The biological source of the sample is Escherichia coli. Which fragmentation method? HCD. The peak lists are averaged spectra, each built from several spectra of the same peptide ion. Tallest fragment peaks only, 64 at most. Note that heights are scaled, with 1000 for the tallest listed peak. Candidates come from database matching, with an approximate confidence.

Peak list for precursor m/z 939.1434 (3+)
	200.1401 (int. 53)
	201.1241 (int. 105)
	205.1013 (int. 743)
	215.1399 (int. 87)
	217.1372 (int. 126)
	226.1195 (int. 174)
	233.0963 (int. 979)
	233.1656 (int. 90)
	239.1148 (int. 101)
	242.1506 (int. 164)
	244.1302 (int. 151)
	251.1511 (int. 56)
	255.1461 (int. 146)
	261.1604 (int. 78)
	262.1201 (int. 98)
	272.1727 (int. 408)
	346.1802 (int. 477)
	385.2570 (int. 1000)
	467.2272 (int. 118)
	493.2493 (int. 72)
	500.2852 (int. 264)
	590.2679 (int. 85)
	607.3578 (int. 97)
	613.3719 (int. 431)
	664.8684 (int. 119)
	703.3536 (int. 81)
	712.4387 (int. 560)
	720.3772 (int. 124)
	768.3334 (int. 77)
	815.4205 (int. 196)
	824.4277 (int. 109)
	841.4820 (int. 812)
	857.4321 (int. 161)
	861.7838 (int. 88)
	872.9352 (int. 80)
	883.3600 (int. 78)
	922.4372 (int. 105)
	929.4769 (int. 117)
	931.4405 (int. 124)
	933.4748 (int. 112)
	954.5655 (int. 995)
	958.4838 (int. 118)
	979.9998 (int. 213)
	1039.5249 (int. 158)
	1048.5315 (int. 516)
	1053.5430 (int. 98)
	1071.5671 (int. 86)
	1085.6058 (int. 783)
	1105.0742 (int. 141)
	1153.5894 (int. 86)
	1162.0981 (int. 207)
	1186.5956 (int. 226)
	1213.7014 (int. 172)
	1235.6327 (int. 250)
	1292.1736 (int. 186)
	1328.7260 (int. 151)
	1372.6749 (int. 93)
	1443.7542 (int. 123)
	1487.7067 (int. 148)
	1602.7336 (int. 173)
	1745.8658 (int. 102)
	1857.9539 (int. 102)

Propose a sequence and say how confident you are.
TMLFNIHTLDWDDKMLEVLDIPR
Confidence in the match: high, 99%

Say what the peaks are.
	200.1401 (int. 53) ?
	201.1241 (int. 105) ?
	205.1013 (int. 743) a2
	215.1399 (int. 87) internal TL
	217.1372 (int. 126) ?
	226.1195 (int. 174) ?
	233.0963 (int. 979) b2
	233.1656 (int. 90) internal LF-CO
	239.1148 (int. 101) internal HT
	242.1506 (int. 164) ?
	244.1302 (int. 151) internal DK
	251.1511 (int. 56) internal IH
	255.1461 (int. 146) y2-NH3
	261.1604 (int. 78) internal LF
	262.1201 (int. 98) internal FN
	272.1727 (int. 408) y2
	346.1802 (int. 477) b3
	385.2570 (int. 1000) y3
	467.2272 (int. 118) internal HTLD
	493.2493 (int. 72) b4
	500.2852 (int. 264) y4
	590.2679 (int. 85) b5-NH3
	607.3578 (int. 97) y10 2+
	613.3719 (int. 431) y5
	664.8684 (int. 119) y11 2+
	703.3536 (int. 81) b6-NH3
	712.4387 (int. 560) y6
	720.3772 (int. 124) b6
	768.3334 (int. 77) ?
	815.4205 (int. 196) y13 2+
	824.4277 (int. 109) ?
	841.4820 (int. 812) y7
	857.4321 (int. 161) b7
	861.7838 (int. 88) y21 3+
	872.9352 (int. 80) y14 2+
	883.3600 (int. 78) ?
	922.4372 (int. 105) b15-H2O 2+
	929.4769 (int. 117) y15 2+
	931.4405 (int. 124) b15 2+
	933.4748 (int. 112) precursor-NH3 3+
	954.5655 (int. 995) y8
	958.4838 (int. 118) b8
	979.9998 (int. 213) y16 2+
	1039.5249 (int. 158) y17-H2O 2+
	1048.5315 (int. 516) y17 2+
	1053.5430 (int. 98) ?
	1071.5671 (int. 86) b9
	1085.6058 (int. 783) y9
	1105.0742 (int. 141) y18 2+
	1153.5894 (int. 86) y19-NH3 2+
	1162.0981 (int. 207) y19 2+
	1186.5956 (int. 226) b10
	1213.7014 (int. 172) y10
	1235.6327 (int. 250) y20 2+
	1292.1736 (int. 186) y21 2+
	1328.7260 (int. 151) y11
	1372.6749 (int. 93) b11
	1443.7542 (int. 123) y12
	1487.7067 (int. 148) b12
	1602.7336 (int. 173) b13
	1745.8658 (int. 102) ?
	1857.9539 (int. 102) y15